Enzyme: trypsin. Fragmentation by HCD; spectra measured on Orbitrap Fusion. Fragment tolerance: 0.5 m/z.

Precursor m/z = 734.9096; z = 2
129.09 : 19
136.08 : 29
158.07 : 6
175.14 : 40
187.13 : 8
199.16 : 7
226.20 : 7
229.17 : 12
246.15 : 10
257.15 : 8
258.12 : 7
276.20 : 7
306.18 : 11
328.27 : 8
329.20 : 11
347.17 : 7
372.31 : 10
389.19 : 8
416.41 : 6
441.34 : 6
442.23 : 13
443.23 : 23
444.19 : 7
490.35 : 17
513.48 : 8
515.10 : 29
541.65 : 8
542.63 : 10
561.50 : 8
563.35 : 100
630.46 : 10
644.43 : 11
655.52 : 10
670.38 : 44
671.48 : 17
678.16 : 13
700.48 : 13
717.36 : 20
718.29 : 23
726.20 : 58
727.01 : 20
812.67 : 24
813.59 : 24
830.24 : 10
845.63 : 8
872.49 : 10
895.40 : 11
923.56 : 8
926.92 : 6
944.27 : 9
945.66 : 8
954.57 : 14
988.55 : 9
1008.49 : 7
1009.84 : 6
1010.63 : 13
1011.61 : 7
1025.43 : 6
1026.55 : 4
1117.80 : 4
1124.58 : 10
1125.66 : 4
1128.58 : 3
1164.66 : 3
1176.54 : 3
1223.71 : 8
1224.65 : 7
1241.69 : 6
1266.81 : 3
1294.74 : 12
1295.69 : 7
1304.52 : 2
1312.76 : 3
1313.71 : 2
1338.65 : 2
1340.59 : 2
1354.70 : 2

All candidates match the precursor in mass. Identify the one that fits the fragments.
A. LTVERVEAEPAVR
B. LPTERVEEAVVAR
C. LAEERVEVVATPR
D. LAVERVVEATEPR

LPTERVEEAVVAR, listed as B. The b and y ions that match come to 8 for A, 14 for B, 9 for C and 3 for D.

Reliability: very high
Fragment annotation: y1-NH3 158.07, y1 175.14, y2-NH3 229.17, y2 246.15, y3-NH3 328.27, b4 441.34, b9^2+ 513.48, y9^2+ or y5 515.10, y6 644.43, p-H2O^2+ 726.20, y8 872.49, b8 954.57, b9-NH3 1008.49, y9-H2O 1010.63, b9 1025.43, b9 iso1 1026.55, b10 1124.58, b10 iso1 1125.66, b11 1223.71, b11 iso1 1224.65, y11-NH3 1241.69, a12 1266.81, b12 1294.74, b12 iso1 1295.69, y12-NH3 1338.65